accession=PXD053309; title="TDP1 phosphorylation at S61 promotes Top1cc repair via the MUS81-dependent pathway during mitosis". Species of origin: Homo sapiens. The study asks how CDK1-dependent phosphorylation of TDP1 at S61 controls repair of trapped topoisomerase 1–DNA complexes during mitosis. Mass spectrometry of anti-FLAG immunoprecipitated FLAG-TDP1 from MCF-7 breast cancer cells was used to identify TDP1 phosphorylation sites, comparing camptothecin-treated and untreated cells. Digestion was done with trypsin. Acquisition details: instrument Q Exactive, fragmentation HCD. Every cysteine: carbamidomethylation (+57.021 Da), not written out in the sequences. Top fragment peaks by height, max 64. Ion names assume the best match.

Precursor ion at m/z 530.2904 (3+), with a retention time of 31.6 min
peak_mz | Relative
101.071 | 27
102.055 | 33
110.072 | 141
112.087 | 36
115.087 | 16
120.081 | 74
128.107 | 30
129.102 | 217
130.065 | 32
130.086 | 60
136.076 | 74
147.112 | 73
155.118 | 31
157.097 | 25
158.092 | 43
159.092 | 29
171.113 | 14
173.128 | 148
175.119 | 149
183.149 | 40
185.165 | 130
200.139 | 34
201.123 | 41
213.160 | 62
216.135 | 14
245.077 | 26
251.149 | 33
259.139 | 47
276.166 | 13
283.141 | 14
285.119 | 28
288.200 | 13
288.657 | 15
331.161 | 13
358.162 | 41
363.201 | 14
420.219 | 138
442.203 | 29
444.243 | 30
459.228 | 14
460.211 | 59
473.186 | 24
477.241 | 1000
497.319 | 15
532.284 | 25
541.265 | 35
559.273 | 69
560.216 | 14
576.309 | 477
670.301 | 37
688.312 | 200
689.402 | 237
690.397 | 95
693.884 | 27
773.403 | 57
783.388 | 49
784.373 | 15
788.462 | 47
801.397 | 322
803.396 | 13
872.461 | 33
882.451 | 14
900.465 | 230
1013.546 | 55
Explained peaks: 175.119 (y1 +R) | 276.166 (y2 +T) | 363.201 (y3 +S) | 420.219 (y4 +G) | 477.241 (y5 +G) | 576.309 (y6 +V) | 288.657 (y6^2+) | 788.462 (y8 +VL) | 216.135 (b2 +KS) | 331.161 (b3 +D) | 444.243 (b4 +I) | 559.273 (b5 +D) | 688.312 (b6 +E) | 801.397 (b7 +I) | 900.465 (b8 +V) | 1013.546 (b9 +L) | 158.092 (y1-NH3) | 259.139 (y2-NH3) | 459.228 (y5-H2O) | 460.211 (y5-NH3) | 541.265 (b5-H2O) | 670.301 (b6-H2O) | 783.388 (b7-H2O) | 784.373 (b7-NH3) | 882.451 (b8-H2O) | 773.403 (a7) | 129.102 (internal VG-CO) | 157.097 (internal VG) | 185.165 (internal IV-CO) | 213.160 (internal IV) | 245.077 (internal DE) | 358.162 (internal IDE) | 473.186 (internal DIDE) | 102.055 (immonium E) | 112.087 (immonium R-NH3)
Best match: KSDIDEIVLVGGSTR
Probability correct: 99%
Also possible: none close
Mods: none
Molecular formula: C67H117N19O25
Theoretical neutral mass: 1587.8468 Da
Explained intensity: 72%
Backbone bonds with an ion: 13 of 14
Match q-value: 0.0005
From protein: Endoplasmic reticulum chaperone BiP (HSPA5, P11021)
Location: 353-367
Organism: Homo sapiens
Observed mass: 1587.849 Da